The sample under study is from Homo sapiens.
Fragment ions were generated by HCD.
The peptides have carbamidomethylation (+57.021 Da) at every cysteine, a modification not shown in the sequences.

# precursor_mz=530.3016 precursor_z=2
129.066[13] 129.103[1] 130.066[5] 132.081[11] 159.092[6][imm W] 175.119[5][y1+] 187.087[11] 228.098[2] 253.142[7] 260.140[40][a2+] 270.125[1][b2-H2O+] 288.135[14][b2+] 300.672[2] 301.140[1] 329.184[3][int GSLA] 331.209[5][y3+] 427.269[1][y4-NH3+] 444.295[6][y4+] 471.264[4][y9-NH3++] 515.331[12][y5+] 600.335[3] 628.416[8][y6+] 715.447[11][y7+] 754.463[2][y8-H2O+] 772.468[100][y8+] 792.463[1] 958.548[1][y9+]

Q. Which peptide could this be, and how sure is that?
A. TWGSLALGVR
Estimated probability: 99%

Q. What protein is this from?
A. Testis-expressed protein 13A (TEX13A, Q9BXU3), residues 68 to 77 (other genes whose proteins hold it: 1).

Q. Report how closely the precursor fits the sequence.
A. The theoretical m/z is 530.3009, which gives an error of +1.3 ppm.

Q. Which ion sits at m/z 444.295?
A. m/z 444.295 is assigned as y4+, that is, the last 4 residues (LGVR), charge 1+.